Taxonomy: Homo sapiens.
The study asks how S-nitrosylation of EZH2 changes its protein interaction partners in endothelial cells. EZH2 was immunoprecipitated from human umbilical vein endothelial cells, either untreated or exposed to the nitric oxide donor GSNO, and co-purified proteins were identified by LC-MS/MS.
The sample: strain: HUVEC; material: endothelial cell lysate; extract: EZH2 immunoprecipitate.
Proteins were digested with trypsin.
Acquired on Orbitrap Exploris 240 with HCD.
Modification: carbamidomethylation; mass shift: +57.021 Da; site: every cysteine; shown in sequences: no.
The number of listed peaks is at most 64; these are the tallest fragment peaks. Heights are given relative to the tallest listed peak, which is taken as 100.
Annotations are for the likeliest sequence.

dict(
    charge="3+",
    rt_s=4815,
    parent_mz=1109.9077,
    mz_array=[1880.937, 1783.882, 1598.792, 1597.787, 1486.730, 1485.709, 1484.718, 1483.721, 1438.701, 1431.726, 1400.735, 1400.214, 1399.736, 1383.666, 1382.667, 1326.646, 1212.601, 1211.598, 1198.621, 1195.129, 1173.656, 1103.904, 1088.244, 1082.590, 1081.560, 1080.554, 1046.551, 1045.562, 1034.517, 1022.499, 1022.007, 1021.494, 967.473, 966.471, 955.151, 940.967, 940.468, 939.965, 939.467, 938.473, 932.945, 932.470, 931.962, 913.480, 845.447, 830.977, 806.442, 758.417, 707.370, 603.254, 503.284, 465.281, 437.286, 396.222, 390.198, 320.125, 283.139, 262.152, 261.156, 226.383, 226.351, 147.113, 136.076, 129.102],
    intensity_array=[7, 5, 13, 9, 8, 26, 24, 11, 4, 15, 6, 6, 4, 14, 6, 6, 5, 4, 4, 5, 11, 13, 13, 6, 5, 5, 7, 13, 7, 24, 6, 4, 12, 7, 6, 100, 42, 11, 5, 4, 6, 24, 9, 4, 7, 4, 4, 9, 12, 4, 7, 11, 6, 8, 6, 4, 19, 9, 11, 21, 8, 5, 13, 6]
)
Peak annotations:
932.470  y9
1431.726  y26++
1598.792  y29-NH3++
1088.244  parent-CH4SO+++
1103.904  parent-NH3+++
1045.562  y10
465.281  b4
1173.656  y11
758.417  y7
262.152  y2
845.447  y8
437.286  a4
939.467  b8 isotope
1195.129  y22++
938.473  b8
1438.701  b13
Likeliest peptide: IITHPNFN(deam)GNTLDNDIM(ox)LIKLSSPATLNSR at M+1
Probability correct: 90%
Modifications: deamidation on N8 and oxidation on M17 | Elemental formula: C144H236N40O48S | Matched intensity: 23% | Bond coverage: 9 of 29 | Source protein: Trypsin (P00761) | Species: Sus scrofa | Measured neutral mass: 3326.701 Da (M+1 peak) | Stretches of unproven order: I1-H4, P5-N8, G9-D13, N14-I19, P24-N28, S29-R30